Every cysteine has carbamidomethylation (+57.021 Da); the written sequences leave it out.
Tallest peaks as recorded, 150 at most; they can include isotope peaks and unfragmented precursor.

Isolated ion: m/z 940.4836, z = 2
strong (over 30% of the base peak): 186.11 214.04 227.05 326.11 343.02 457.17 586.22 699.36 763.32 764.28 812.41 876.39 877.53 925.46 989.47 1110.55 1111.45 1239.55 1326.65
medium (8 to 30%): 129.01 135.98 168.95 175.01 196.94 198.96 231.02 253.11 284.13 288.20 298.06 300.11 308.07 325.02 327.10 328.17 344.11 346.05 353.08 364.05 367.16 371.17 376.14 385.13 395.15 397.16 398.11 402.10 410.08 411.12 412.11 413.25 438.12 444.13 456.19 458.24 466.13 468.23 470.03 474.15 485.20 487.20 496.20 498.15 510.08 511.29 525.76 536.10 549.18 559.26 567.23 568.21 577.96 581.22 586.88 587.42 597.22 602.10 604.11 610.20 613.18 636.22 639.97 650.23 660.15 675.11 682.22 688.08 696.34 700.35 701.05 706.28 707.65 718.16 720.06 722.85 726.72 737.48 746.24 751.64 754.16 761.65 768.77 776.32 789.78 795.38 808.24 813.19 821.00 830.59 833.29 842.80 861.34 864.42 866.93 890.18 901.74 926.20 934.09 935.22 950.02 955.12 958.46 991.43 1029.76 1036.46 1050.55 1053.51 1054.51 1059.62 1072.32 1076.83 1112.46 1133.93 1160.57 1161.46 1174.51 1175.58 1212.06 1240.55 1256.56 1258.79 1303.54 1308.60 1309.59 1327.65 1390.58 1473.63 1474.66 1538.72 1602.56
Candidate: NVEFSEGQIILTNM[Oxidation]LR
Assignment confidence: 99%
Runners-up: -
PTMs: oxidation on M14
Mass error: +0.9 ppm
Bonds covered: 12 of 15
Protein: Lipocalin-like domain-containing protein (Tery_3823, Q10Y07)
Protein positions: 135-150
Organism: Trichodesmium erythraeum
Neutral mass: 1878.953 Da
Order taken from the database: N1-V2, G7-Q8, N13-M14
Identified fragments:
175.01	y1
288.20	y2
549.18	y4
650.23	y5
763.32	y6
876.39	y7
989.47	y8
1174.51	y10
1303.54	y11
1390.58	y12
214.04	b2
343.02	b3
706.28	b6
196.94	b2-NH3
325.02	b3-H2O
326.11	b3-NH3
186.11	a2
746.24	b7-NH3 or y6-NH3
764.28	y6 isotope
1175.58	y10 isotope

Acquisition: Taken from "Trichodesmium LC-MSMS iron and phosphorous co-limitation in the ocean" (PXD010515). Organism(s): Trichodesmium erythraeum IMS101. Conditions of this sample: strain: IMS101. Protease: trypsin. Acquisition was done on Orbitrap Fusion. The fragment scans are low resolution (about ±0.5 m/z).